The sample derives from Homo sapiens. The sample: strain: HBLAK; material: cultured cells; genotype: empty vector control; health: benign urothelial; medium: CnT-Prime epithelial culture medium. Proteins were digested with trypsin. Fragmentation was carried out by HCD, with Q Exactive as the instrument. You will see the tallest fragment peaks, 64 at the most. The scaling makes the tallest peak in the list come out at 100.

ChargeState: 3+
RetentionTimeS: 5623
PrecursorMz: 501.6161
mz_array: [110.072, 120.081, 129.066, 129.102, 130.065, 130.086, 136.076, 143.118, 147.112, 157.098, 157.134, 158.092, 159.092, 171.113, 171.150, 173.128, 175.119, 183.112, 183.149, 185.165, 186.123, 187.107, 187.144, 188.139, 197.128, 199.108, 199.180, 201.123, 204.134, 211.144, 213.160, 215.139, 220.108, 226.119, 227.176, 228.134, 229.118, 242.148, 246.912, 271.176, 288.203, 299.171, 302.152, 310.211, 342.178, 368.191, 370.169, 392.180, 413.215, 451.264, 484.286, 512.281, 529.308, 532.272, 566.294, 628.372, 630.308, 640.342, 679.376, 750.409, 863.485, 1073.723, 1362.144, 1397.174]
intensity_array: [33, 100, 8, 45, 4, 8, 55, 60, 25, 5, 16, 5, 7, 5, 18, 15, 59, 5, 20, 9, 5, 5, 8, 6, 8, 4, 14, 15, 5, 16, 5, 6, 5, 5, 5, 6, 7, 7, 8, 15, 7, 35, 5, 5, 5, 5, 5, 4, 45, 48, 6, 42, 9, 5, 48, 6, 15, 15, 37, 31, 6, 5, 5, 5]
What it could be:
- [Carbamidomethyl]-LQNVQIALDYLR, 90%
Mods: carbamidomethylation on the N-terminus
Calculated monoisotopic mass: 1501.8253 Da
Precursor error: +0.8 ppm
Bond coverage: 11 of 11
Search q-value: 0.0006
Protein match: Plectin (PLEC, Q15149)
Protein positions: 237-248
Neutral mass: 1501.826 Da
Order not fixed by the main ion series: none
Explained peaks:
136.08 immonium Y
143.12 a1
158.09 y1-NH3
171.11 b1
175.12 y1
201.12 int(LD-CO)
228.13 int(VQ)
229.12 int(LD)
242.15 int(QI)
271.18 a2
288.20 y2
299.17 b2
342.18 int(QNV)
392.18 int(LDY)
413.22 b3
451.26 y3
484.29 a4
512.28 b4
566.29 y4
640.34 b5
679.38 y5
750.41 y6